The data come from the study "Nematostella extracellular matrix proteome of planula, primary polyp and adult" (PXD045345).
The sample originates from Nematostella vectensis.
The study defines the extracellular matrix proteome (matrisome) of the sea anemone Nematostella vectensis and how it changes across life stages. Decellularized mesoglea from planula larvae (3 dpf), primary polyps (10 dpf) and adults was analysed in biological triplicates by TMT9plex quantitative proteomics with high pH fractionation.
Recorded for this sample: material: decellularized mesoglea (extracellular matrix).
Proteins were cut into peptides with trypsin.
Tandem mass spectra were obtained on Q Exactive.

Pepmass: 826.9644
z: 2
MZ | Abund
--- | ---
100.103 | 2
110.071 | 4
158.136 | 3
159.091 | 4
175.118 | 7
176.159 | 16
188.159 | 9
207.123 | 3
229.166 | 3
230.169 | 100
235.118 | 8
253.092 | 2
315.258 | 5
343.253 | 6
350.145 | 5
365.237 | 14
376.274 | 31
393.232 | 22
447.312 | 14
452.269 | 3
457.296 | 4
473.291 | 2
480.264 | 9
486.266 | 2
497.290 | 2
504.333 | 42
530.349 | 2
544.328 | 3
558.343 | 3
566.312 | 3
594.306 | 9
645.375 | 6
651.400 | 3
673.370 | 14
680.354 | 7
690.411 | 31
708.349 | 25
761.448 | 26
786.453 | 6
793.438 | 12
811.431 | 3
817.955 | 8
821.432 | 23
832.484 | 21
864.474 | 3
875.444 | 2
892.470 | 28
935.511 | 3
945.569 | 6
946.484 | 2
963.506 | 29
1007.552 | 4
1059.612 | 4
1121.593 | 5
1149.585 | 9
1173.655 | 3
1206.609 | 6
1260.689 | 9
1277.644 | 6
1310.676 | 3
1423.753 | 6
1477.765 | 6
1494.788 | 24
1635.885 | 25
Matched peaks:
m/z 376.274: y1+ +K[TMT6plex]
m/z 447.312: y2+ +A
m/z 504.333: y3+ +G
m/z 690.411: y4+ +W
m/z 761.448: y5+ +A
m/z 832.484: y6+ +A
m/z 945.569: y7+ +L
m/z 473.291: y7++
m/z 1059.612: y8+ +N
m/z 1173.655: y9+ +N
m/z 1260.689: y10+ +S
m/z 393.232: b1+ +[TMT6plex]-Y
m/z 480.264: b2+ +S
m/z 594.306: b3+ +N
m/z 708.349: b4+ +N
m/z 821.432: b5+ +L
m/z 892.470: b6+ +A
m/z 963.506: b7+ +A
m/z 1149.585: b8+ +W
m/z 1206.609: b9+ +G
m/z 1277.644: b10+ +A
m/z 875.444: b6-NH3+
m/z 946.484: b7-NH3+
m/z 365.237: a1+
m/z 452.269: a2+
m/z 566.312: a3+
m/z 680.354: a4+
m/z 793.438: a5+
m/z 864.474: a6+
m/z 935.511: a7+
m/z 1121.593: a8+
m/z 817.955: precursor-H2O++
m/z 159.091: immonium W
m/z 230.169: intact tag
Putative peptide: [TMT6plex]-YSNNLAAWGAK[TMT6plex]
Probability correct: 0.99
Elemental formula: C70[13C]8H119N17[15N]2O20 | Precursor mass error: +3.3 ppm | Bond coverage: 10 of 10 | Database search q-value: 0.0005 | Source protein: F5/8 type C domain-containing protein (NEMVEDRAFT_v1g129689, A7SS88) | Species: Nematostella vectensis | Order taken from the database: none